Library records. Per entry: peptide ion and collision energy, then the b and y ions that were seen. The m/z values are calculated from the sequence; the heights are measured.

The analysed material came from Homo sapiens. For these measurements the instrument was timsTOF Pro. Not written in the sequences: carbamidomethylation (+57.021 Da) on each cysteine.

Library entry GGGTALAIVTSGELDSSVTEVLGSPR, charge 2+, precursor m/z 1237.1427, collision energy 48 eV
Peak: 272.17 / 52 = y2 | Peak: 273.12 / 65 = b4 | Peak: 344.16 / 78 = b5
Peak: 359.20 / 98 = y3 | Peak: 416.23 / 100 = y4 | Peak: 457.24 / 25 = b6
Peak: 528.28 / 76 = b7 | Peak: 529.31 / 80 = y5 | Peak: 628.38 / 42 = y6
Peak: 641.36 / 75 = b8 | Peak: 740.43 / 30 = b9 | Peak: 757.42 / 54 = y7
Peak: 841.48 / 51 = b10 | Peak: 858.47 / 59 = y8 | Peak: 928.51 / 75 = b11
Peak: 957.54 / 27 = y9 | Peak: 1044.57 / 27 = y10 | Peak: 1114.57 / 49 = b13
Peak: 1131.60 / 24 = y11 | Peak: 1227.66 / 52 = b14 | Peak: 1246.63 / 44 = y12
Peak: 1359.71 / 47 = y13 | Peak: 1545.78 / 41 = y15 | Peak: 1632.81 / 56 = y16

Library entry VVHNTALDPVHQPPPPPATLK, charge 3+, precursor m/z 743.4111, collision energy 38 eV
Peak: 368.21 / 87 = b7++ | Peak: 459.28 / 44 = y9++ | Peak: 592.31 / 100 = b11++
Peak: 622.33 / 36 = b6 | Peak: 656.34 / 56 = b12++ | Peak: 689.90 / 53 = y13++
Peak: 723.44 / 25 = y7 | Peak: 917.55 / 50 = y9 | Peak: 1046.56 / 48 = b10

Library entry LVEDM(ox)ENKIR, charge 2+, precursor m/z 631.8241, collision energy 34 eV
Peak: 213.16 / 40 = b2 | Peak: 288.20 / 40 = y2 | Peak: 416.30 / 23 = y3
Peak: 457.23 / 22 = b4 | Peak: 530.34 / 100 = y4 | Peak: 659.38 / 71 = y5
Peak: 806.42 / 43 = y6 | Peak: 847.35 / 7 = b7 | Peak: 921.45 / 37 = y7
Peak: 1050.49 / 9 = y8 | Peak: 1149.56 / 18 = y9

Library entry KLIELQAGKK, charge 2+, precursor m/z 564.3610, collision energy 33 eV
Peak: 332.23 / 89 = y3 | Peak: 355.27 / 75 = b3 | Peak: 403.27 / 69 = y4
Peak: 484.31 / 55 = b4 | Peak: 531.32 / 76 = y5 | Peak: 597.40 / 68 = b5
Peak: 644.41 / 55 = y6 | Peak: 725.46 / 31 = b6 | Peak: 773.45 / 95 = y7
Peak: 853.51 / 45 = b8 | Peak: 886.54 / 100 = y8 | Peak: 999.62 / 29 = y9

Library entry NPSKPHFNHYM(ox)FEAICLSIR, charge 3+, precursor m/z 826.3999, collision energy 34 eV
Peak: 212.10 / 50 = b2 | Peak: 375.24 / 36 = y3 | Peak: 427.23 / 100 = b4
Peak: 488.32 / 15 = y4 | Peak: 524.28 / 22 = b5 | Peak: 530.26 / 30 = b9++
Peak: 611.79 / 46 = b10++ | Peak: 648.35 / 57 = y5 | Peak: 685.31 / 55 = b11++
Peak: 761.43 / 34 = y6 | Peak: 808.41 / 29 = b7 | Peak: 823.36 / 29 = b13++
Peak: 832.47 / 42 = y7 | Peak: 835.39 / 31 = y13++ | Peak: 908.93 / 38 = y14++
Peak: 915.43 / 27 = b15++ | Peak: 961.51 / 29 = y8 | Peak: 1025.98 / 40 = y16++
Peak: 1051.98 / 24 = b17++ | Peak: 1059.51 / 13 = b9 | Peak: 1090.03 / 26 = y17++
Peak: 1108.58 / 21 = y9 | Peak: 1133.55 / 13 = y18++ | Peak: 1152.04 / 42 = b19++
Peak: 1255.62 / 26 = y10

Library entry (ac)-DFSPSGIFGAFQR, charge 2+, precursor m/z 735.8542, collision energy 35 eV
Peak: 303.18 / 32 = y2 | Peak: 305.11 / 100 = b2 | Peak: 392.15 / 98 = b3
Peak: 450.25 / 41 = y3 | Peak: 521.28 / 21 = y4 | Peak: 578.30 / 77 = y5
Peak: 633.25 / 6 = b6 | Peak: 725.37 / 56 = y6 | Peak: 746.34 / 15 = b7
Peak: 838.46 / 25 = y7 | Peak: 895.48 / 64 = y8 | Peak: 950.43 / 12 = b9
Peak: 982.51 / 26 = y9 | Peak: 1079.56 / 58 = y10 | Peak: 1166.60 / 13 = y11